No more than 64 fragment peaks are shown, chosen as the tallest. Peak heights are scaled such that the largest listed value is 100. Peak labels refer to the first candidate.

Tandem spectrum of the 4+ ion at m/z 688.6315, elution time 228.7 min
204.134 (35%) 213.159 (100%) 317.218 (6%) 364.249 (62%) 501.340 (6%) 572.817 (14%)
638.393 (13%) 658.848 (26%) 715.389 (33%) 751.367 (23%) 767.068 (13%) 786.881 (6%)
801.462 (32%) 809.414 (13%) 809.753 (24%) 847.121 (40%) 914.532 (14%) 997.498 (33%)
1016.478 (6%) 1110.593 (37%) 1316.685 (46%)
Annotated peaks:
204.134: y2
317.218: y3
501.340: y5
638.393: y6
801.462: y7
914.532: y8
572.817: y10²⁺
1316.685: y12
658.848: y12²⁺
715.389: y13²⁺
809.414: y22³⁺
847.121: y23³⁺
213.159: b2
809.753: y22³⁺ iso1
Assignment: LVLQDNDRVVGILGDTELYHALLGK
Conf.: 0.90
Next best: none
Monoisotopic mass: 2750.4967 Da | Error: +0.1 ppm | Matched intensity: 69% | Backbone bonds with an ion: 11 of 24 | From protein: Choline / betaine / carnitine ABC transporter-ATP binding subunit (cbcV, Q88R40) | Protein positions: 365-389 | Observed mass: 2750.497 Da | Order not shown by the fragments: L1-V2, Q4-I12, G14-D15, T16-E17, A21-L22, G24-K25

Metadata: Organism of origin: Pseudomonas putida KT2440. Recorded for this sample: strain: PaW85 (KT2440 isogenic); material: whole cells; genotype: truA deletion; medium: M9 glucose + casamino acids; time: mid-log phase. Digestion enzyme: trypsin. These spectra were measured on LTQ Orbitrap XL.